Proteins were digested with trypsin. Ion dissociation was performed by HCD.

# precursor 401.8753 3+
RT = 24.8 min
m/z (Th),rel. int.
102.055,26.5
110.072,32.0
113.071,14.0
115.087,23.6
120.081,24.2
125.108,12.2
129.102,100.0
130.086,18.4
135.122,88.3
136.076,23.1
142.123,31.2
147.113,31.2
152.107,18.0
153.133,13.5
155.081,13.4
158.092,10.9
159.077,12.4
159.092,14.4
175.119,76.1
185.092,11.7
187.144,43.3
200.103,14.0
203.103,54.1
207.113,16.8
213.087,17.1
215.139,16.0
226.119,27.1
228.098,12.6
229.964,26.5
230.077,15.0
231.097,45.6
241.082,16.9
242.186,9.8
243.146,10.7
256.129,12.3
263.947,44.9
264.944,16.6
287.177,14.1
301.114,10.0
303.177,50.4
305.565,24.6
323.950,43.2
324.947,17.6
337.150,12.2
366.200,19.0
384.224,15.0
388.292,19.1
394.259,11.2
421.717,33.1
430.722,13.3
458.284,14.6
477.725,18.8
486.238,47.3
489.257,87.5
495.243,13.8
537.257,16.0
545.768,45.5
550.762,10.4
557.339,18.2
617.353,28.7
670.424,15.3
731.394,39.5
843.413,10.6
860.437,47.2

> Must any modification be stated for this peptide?
Negative.

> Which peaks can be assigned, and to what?
175.119 [y1 +R] | 303.177 [y2 +Q] | 489.257 [y3 +W] | 617.353 [y4 +K] | 731.394 [y5 +N] | 366.200 [y5^2+] | 860.437 [y6 +E] | 430.722 [y6^2+] | 495.243 [y7^2+ +E] | 545.768 [y8^2+ +T] | 215.139 [b2 +LT] | 158.092 [y1-17] | 843.413 [y6-17] | 421.717 [y6-18^2+] | 486.238 [y7-18^2+] | 537.257 [y8-17^2+] | 187.144 [a2] | 102.055 [immonium E] | 159.092 [immonium W]

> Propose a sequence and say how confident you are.
LTEENKWQR
Probability correct: 99%
Alternatives: -

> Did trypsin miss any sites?
1 found, after K6.